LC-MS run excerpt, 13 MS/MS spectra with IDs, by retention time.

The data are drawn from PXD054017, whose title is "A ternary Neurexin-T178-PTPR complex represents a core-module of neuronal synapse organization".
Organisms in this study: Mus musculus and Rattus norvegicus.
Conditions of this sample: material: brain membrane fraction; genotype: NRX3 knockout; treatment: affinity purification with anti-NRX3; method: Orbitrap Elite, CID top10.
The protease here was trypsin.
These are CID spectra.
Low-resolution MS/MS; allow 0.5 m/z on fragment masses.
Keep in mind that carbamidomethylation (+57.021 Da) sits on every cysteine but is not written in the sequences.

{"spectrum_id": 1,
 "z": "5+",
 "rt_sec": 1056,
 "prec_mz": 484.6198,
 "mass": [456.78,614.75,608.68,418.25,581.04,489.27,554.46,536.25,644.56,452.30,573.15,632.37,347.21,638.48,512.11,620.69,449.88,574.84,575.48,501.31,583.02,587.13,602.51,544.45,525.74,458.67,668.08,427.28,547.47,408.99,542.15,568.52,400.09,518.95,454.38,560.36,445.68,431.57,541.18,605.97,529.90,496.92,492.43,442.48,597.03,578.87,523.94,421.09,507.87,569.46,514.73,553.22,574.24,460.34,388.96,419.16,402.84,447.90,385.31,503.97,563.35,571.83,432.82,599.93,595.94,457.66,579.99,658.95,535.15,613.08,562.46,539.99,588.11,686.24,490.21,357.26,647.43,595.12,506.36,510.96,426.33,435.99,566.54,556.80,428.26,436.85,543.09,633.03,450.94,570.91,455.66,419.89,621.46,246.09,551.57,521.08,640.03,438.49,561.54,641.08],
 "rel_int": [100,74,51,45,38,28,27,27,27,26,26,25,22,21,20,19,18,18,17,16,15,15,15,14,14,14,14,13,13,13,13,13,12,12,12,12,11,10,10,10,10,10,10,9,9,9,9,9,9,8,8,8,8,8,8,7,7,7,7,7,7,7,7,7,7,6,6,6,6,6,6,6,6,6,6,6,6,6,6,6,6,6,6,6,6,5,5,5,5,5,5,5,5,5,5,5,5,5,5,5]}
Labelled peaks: y(2)+ +AR = 246.09 | y(3)+ +T = 347.21 | y(4)+ +A = 418.25 | y(5)+ +A = 489.27 | y(6)+ +A = 560.36 | b(4)+ = 427.28 | b(7)+ +GSD = 686.24 | y(4)+ isotope = 419.16 | y(5)+ isotope = 490.21 | y(6)+ isotope = 561.54
Peptide matches:
  HSDSGSDSKHDATASSSTTAAATAR: 99%
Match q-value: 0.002 | Residues whose order the peaks leave open: H1-S4, G5-D7, S8-T19, A24-R25

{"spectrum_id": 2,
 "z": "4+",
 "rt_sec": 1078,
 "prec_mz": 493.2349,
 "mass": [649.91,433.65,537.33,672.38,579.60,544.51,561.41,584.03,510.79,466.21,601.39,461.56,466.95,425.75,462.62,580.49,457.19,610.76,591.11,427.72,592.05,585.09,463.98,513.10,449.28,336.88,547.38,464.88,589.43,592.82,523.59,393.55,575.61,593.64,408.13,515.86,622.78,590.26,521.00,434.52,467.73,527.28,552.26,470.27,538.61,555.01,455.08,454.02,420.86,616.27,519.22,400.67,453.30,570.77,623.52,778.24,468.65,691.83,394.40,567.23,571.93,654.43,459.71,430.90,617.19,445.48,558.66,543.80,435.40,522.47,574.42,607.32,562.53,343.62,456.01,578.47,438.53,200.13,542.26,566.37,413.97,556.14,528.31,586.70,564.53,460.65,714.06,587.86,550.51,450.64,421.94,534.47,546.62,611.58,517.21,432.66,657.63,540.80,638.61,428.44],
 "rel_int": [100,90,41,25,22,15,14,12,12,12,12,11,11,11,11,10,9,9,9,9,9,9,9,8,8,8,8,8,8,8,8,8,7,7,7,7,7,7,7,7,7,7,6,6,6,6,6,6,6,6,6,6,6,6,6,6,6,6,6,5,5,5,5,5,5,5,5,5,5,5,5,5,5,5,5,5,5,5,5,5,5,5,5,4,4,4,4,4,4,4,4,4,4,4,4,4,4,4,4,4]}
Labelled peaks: y(8)++ = 537.33 | y(9)++ +Q = 601.39 | y(10)++ +P = 649.91 | y(10)+++ = 433.65 | y(14)+++ = 591.11 | b(2)+ +AK = 200.13 | b(6)+ = 672.38 | b(6)++ = 336.88 | b(8)++ +PQ = 449.28
Peptide matches:
  AKSEQQPQEEEEPERR: 99%
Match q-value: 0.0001 | Residues whose order the peaks leave open: A1-K2, S3-Q6, E9-R16

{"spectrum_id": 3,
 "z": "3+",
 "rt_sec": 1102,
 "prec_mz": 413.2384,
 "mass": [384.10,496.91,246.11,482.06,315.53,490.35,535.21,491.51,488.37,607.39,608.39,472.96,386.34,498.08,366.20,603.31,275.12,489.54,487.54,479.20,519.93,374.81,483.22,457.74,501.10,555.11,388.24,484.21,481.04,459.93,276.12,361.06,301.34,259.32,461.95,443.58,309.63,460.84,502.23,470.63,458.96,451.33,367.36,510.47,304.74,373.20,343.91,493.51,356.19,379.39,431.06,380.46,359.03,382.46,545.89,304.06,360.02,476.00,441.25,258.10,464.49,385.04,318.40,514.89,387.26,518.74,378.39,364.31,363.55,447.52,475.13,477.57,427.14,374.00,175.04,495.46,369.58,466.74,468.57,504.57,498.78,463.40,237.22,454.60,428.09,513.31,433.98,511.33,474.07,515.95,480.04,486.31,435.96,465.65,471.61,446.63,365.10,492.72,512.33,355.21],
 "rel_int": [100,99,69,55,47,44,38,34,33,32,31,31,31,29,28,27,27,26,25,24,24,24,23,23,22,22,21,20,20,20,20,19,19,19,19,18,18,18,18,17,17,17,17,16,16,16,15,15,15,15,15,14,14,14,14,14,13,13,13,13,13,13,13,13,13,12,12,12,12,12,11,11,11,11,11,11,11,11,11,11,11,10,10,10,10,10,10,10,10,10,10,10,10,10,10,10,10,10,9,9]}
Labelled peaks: y(1)+ +R = 175.04 | y(2)+ +A = 246.11 | y(3)+ +D = 361.06 | y(4)+ +E = 490.35 | y(5)+ +L = 603.31 | b(8)++ = 496.91
Peptide matches:
  KKHQLLEDAR: 99%
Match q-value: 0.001 | Residues whose order the peaks leave open: K1-L5

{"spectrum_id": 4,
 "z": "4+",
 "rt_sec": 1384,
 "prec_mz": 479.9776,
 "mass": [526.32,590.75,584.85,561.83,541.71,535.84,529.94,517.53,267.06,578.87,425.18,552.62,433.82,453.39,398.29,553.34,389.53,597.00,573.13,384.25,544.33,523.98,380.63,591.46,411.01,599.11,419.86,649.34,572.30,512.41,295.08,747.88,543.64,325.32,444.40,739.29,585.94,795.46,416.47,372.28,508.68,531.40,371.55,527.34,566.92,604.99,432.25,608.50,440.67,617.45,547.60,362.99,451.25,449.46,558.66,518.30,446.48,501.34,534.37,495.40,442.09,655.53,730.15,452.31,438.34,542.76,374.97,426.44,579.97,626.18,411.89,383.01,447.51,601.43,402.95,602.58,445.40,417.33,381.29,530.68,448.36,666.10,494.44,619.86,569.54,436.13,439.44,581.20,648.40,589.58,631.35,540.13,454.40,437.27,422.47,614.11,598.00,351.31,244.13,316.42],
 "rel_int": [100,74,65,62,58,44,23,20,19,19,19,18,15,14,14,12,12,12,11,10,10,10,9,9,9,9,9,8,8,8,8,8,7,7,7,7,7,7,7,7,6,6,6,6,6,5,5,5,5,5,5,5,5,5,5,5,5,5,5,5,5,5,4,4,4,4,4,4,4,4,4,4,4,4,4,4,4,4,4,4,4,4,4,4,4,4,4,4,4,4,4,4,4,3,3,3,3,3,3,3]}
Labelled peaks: y(3)+ +HNK = 398.29 | y(4)+ +N = 512.41 | y(5)+ +H = 649.34 | y(9)++ = 526.32 | y(10)++ +A = 561.83 | y(14)+++ = 541.71 | y(15)+++ +F = 590.75 | b(2)+ +FF = 295.08 | b(6)+ = 795.46 | b(7)++ +A = 433.82 | a(2)+ = 267.06
Peptide matches:
  FFKENEATTAEHNHNK: 99%
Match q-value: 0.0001 | Residues whose order the peaks leave open: K3-E6, T8-E11, H14-K16

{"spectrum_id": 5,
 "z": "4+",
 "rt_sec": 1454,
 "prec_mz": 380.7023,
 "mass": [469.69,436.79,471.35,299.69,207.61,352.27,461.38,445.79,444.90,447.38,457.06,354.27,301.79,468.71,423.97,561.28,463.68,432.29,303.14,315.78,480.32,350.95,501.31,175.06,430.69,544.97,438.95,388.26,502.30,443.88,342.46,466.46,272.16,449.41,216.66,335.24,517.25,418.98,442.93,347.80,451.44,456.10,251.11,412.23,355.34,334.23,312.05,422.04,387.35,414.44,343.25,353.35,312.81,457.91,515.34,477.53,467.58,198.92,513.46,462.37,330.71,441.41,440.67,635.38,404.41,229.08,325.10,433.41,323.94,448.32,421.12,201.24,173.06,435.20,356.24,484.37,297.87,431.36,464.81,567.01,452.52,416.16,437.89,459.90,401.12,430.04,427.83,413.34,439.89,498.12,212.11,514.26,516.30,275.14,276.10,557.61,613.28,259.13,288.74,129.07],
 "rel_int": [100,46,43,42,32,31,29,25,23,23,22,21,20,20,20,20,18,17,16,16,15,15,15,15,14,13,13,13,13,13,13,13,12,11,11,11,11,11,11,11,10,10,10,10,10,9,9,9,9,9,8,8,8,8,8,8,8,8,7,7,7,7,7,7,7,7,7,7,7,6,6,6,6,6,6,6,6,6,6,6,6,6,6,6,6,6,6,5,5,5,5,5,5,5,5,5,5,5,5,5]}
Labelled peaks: y(1)+ +R = 175.06 | y(2)+ +K = 303.14 | y(3)+ +E = 432.29 | y(4)+ +E = 561.28 | y(7)++ +ETV = 445.79 | y(11)+++ = 469.69 | b(2)+ +LH = 251.11 | b(3)+ +H = 388.26 | b(4)+ +E = 517.25 | b(5)++ +L = 315.78 | b(7)++ +ET = 430.69 | b(8)++ +V = 480.32 | b(9)++ +E = 544.97 | b(8)-H2O++ = 471.35 | y(3)+ isotope = 433.41
Peptide matches:
  LHHELETVEEKR: 99%
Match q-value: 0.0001 | Residues whose order the peaks leave open: E6-T7

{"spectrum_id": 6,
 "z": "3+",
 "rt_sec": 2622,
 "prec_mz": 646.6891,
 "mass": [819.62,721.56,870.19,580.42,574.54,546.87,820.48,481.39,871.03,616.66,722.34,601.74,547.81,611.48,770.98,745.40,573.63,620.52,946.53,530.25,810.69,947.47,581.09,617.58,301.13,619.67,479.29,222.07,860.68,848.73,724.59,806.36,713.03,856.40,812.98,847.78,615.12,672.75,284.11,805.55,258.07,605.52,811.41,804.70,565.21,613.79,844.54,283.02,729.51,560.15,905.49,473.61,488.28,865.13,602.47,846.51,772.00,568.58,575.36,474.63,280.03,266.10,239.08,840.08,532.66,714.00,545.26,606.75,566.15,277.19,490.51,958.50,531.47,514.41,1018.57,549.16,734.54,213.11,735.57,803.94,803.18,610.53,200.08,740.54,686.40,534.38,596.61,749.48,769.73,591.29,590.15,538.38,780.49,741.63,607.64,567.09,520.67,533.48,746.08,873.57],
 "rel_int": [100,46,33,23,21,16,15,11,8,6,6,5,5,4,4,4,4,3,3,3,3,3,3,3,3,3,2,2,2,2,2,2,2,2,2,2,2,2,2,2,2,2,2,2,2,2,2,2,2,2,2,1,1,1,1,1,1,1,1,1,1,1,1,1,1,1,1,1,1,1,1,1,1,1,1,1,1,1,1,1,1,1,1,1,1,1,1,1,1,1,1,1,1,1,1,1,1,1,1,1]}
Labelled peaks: y(4)+ = 530.25 | y(10)++ = 580.42 | y(13)++ +PGK = 721.56 | y(13)+++ = 481.39 | y(14)++ +V = 770.98 | y(15)++ +P = 819.62 | y(15)+++ = 546.87 | y(16)++ +T = 870.19 | b(3)+ +AQT = 301.13 | y(16)-H2O+++ = 574.54 | b(5)-H2O+ = 479.29
Peptide matches:
  AQTPVPGKGPFGRDELLR: 90%
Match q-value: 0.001 | Residues whose order the peaks leave open: A1-Q2, P6-K8, G9-D14, E15-R18

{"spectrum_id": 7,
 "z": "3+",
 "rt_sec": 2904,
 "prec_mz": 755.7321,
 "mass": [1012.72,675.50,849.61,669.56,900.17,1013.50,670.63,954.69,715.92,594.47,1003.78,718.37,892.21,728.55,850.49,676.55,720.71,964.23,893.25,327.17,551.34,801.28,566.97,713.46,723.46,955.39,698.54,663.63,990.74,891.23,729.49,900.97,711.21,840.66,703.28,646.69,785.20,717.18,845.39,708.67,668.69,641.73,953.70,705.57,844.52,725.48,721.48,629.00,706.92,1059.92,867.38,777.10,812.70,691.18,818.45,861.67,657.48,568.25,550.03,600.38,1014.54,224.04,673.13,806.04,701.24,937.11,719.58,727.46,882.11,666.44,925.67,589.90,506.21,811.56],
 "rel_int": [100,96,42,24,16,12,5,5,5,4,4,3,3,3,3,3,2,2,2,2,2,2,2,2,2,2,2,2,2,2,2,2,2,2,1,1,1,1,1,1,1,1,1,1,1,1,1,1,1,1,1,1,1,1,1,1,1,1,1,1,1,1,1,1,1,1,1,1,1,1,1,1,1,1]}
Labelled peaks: y(14)++ = 801.28 | y(15)++ +P = 849.61 | y(15)+++ = 566.97 | y(16)++ +T = 900.17 | y(17)++ +Q = 964.23 | y(18)++ +P = 1012.72 | y(18)+++ = 675.50 | y(18)-H2O+++ = 669.56 | b(5)-NH3+ = 551.34
Peptide matches:
  QLPQTPCTPRPLVSYSPAPR: 90%
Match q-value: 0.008 | Residues whose order the peaks leave open: Q1-L2, C7-R20

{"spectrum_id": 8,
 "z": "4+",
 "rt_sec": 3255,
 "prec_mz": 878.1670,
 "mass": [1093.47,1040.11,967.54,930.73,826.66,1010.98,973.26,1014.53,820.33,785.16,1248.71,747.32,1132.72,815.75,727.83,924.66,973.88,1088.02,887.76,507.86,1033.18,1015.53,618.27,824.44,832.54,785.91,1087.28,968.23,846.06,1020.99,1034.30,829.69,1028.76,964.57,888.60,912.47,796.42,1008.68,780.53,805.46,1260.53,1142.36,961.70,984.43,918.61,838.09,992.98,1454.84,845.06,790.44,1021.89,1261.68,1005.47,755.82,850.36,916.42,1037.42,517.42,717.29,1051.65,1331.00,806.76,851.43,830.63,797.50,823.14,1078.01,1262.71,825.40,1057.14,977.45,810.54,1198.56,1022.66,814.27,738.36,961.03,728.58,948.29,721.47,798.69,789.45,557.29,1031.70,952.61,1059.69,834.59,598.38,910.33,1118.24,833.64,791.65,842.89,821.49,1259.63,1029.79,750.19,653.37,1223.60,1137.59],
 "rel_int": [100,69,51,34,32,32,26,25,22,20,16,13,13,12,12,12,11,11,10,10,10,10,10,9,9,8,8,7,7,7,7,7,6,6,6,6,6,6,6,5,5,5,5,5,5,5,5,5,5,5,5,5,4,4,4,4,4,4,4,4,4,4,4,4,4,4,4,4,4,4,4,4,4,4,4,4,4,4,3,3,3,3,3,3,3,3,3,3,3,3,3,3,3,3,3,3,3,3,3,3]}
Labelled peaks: y(6)+ = 618.27 | y(7)+ +E = 747.32 | y(10)+ +PGL = 1014.53 | y(10)++ = 507.86 | y(15)++ = 727.83 | y(23)+++ = 815.75 | y(26)+++ +SGA = 887.76 | y(27)+++ +E = 930.73 | y(28)+++ +Q = 973.26 | y(29)+++ +L = 1010.98 | y(30)+++ +S = 1040.11 | y(31)+++ +C = 1093.47 | b(7)+ = 850.36 | b(23)++ = 1248.71 | y(22)-H2O++ = 1132.72 | y(10)+ isotope = 1015.53
Peptide matches:
  TMCSLQESGAYQLHQALHPSAGQPGLETEAAAR: 99%
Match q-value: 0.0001 | Residues whose order the peaks leave open: T1-M2, S8-A10, Y11-H18, P19-Q23, P24-L26, T28-R33

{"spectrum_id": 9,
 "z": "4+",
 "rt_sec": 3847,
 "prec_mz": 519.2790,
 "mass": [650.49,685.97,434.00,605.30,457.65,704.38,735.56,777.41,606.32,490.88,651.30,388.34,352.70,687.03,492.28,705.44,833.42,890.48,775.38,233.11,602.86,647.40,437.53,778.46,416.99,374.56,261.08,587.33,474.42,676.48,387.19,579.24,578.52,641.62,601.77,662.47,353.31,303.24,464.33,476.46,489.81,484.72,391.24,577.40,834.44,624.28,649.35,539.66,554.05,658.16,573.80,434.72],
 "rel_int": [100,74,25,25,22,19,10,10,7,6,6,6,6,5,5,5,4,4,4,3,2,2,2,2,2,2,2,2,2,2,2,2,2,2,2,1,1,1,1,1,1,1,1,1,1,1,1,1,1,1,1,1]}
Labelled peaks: y(11)++ = 650.49 | y(11)+++ = 434.00 | y(12)++ +A = 685.97 | y(12)+++ = 457.65 | y(13)++ +V = 735.56 | y(13)+++ = 490.88 | b(4)+ = 492.28 | b(5)+ +L = 605.30 | b(6)+ +V = 704.38 | b(6)++ = 352.70 | b(7)+ +A = 775.38 | b(7)++ = 388.34 | b(12)++ = 647.40 | b(5)+ isotope = 606.32 | b(6)+ isotope = 705.44
Peptide matches:
  KFSELVAPGHVQWMAVFK: 99%
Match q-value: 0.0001 | Residues whose order the peaks leave open: K1-E4, P8-Q12, W13-K18

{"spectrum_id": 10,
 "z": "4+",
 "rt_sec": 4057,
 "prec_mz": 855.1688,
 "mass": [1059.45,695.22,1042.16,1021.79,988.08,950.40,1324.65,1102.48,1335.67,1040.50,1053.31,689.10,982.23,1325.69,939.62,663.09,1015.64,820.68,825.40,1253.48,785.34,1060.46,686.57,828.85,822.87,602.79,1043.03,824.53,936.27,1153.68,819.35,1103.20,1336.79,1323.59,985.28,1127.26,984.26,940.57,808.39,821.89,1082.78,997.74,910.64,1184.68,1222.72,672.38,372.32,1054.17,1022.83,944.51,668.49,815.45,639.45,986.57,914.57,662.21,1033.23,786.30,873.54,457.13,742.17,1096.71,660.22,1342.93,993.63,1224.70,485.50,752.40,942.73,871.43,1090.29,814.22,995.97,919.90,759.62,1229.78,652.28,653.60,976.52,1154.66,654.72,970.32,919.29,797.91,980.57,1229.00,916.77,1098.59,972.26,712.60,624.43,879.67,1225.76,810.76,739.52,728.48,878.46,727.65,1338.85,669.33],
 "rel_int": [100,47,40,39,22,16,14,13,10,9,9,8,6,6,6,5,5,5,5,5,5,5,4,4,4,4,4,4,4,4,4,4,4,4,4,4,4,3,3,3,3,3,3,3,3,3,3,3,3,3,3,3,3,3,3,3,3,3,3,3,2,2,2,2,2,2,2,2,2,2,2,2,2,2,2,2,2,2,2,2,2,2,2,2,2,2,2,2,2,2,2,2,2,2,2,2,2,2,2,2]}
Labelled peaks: y(8)+ = 986.57 | y(18)++ = 1042.16 | y(18)+++ = 695.22 | y(25)+++ = 950.40 | y(26)+++ +L = 988.08 | y(27)+++ +T = 1021.79 | y(28)+++ +L = 1059.45 | y(29)+++ +E = 1102.48 | b(11)+ = 1222.72 | b(12)+ +L = 1335.67 | y(11)-H2O+ = 1324.65 | b(28)+++ or y(28)-H2O+++ = 1053.31 | b(12)+ isotope = 1336.79
Peptide matches:
  IELTLTELHDGLPDETANLLNEQNCVSHNK: 99%
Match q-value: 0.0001 | Residues whose order the peaks leave open: T6-G11, P13-E22, Q23-K30

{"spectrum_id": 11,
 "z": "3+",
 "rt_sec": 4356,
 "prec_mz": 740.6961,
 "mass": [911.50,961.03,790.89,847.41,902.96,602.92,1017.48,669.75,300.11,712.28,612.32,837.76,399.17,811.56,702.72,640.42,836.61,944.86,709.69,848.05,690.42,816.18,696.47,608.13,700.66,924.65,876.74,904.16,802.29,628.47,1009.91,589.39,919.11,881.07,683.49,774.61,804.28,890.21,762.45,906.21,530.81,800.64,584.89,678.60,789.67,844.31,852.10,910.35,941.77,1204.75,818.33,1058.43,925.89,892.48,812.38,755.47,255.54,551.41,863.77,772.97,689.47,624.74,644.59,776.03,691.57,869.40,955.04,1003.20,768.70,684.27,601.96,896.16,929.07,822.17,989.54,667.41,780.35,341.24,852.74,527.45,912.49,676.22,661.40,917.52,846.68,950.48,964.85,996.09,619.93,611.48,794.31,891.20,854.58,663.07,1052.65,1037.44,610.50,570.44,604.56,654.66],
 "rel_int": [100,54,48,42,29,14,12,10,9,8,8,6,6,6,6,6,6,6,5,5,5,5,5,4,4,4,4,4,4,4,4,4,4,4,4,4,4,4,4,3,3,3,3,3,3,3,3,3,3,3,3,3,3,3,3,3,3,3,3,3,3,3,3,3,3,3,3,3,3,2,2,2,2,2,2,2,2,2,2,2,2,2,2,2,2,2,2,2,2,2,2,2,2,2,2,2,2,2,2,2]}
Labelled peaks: y(4)+ = 589.39 | y(10)++ = 612.32 | y(11)++ +D = 669.75 | y(13)++ +IE = 790.89 | y(14)++ +L = 847.41 | y(15)++ +Q = 911.50 | y(16)++ +V = 961.03 | y(17)++ +L = 1017.48 | b(3)+ +DAL = 300.11 | b(4)+ +V = 399.17 | b(6)+ +QL = 640.42
Peptide matches:
  DALVQLIEDYGEGDIEERR: 99%
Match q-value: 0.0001 | Residues whose order the peaks leave open: D1-A2, I7-E8, Y10-I15, E16-R19

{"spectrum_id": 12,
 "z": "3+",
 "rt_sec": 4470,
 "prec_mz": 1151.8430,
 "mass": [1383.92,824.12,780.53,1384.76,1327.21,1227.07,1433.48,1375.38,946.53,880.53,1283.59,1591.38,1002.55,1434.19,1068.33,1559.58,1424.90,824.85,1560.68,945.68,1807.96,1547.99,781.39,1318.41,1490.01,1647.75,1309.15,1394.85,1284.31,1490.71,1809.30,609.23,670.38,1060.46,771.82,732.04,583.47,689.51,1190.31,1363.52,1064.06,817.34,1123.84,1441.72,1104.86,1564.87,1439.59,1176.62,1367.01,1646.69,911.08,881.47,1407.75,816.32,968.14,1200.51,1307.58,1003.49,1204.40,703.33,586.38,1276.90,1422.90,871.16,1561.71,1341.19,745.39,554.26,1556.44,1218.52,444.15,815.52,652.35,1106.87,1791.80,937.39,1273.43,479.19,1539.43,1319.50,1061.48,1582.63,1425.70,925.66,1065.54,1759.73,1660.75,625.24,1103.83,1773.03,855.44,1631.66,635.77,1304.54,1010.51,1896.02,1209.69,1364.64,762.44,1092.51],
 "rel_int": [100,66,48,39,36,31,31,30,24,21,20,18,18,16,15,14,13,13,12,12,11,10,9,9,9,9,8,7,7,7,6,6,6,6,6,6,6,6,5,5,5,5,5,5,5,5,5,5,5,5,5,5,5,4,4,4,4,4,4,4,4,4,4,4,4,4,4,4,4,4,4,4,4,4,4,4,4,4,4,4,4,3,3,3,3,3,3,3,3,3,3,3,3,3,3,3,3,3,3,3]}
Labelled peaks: y(4)+ = 479.19 | y(6)+ +HE = 745.39 | y(7)+ +A = 816.32 | y(9)+ +DE = 1060.46 | y(11)+ +EE = 1318.41 | y(14)+ +PGS = 1559.58 | y(14)++ = 780.53 | y(15)+ +S = 1646.69 | y(15)++ = 824.12 | y(16)+ +L = 1759.73 | y(16)++ = 880.53 | y(19)++ +MLM = 1068.33 | y(25)++ = 1383.92 | y(26)++ +V = 1433.48 | y(27)++ +L = 1490.01 | b(17)+ = 1807.96 | b(7)-H2O+ = 670.38 | y(17)++ or y(8)+ = 945.68 | b(10)+ or y(18)++ = 1002.55 | y(9)+ isotope = 1061.48 | y(11)+ isotope = 1319.50 | y(14)+ isotope = 1560.68
Peptide matches:
  SSVSDLVNSLTSEMLMLSPGSEEDEAHEGCSR: 99%
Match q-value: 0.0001 | Residues whose order the peaks leave open: S1-D5, N8-E13, M14-M16, P19-S21, D24-E25, H27-E28, G29-R32

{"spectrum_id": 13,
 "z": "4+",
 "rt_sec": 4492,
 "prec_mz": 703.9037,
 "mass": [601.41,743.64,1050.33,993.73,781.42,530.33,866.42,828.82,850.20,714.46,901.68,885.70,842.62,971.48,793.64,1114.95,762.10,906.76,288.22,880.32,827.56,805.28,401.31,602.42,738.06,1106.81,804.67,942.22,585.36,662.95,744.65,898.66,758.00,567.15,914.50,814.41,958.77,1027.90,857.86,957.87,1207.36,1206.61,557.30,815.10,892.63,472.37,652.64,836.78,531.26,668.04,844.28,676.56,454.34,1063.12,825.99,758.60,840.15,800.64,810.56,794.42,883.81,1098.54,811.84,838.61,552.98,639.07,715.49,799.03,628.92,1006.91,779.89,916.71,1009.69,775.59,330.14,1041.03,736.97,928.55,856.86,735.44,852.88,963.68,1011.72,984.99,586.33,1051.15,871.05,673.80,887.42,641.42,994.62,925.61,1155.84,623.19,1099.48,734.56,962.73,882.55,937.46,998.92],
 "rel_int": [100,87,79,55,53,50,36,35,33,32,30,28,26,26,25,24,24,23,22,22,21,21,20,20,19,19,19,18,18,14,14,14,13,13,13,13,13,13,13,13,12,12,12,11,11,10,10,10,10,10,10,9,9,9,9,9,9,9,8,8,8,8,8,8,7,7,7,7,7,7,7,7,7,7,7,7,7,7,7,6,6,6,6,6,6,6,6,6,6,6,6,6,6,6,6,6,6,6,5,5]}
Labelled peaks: y(2)+ +LR = 288.22 | y(3)+ +L = 401.31 | y(4)+ +E = 530.33 | y(5)+ +A = 601.41 | y(6)+ +L = 714.46 | y(7)+ +L = 827.56 | y(8)+ +A = 898.66 | y(9)+ +L = 1011.72 | y(16)++ = 916.71 | y(18)++ +SV = 1009.69 | y(20)++ +PL = 1114.95 | y(23)+++ +AAL = 828.82 | y(24)+++ +L = 866.42 | b(3)+ +SEL = 330.14 | b(5)+ +AA = 472.37 | b(6)+ +L = 585.36 | b(9)+ +PLS = 882.55 | b(17)++ = 901.68 | b(19)++ +LA = 993.73 | b(20)++ +L = 1050.33 | y(7)-NH3+ = 810.56 | b(17)-H2O++ = 892.63 | y(20)+++ or b(14)-H2O++ = 743.64 | b(21)++ or y(10)-H2O+ = 1106.81 | b(23)++ or y(22)++ = 1206.61 | y(4)+ isotope = 531.26 | b(6)+ isotope = 586.33 | y(5)+ isotope = 602.42 | y(6)+ isotope = 715.49
Peptide matches:
  SELAALPLSVQQEHGQLLALLAELLR: 99%
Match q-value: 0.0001 | Residues whose order the peaks leave open: S1-E2, P7-L8, Q11-L17, L25-R26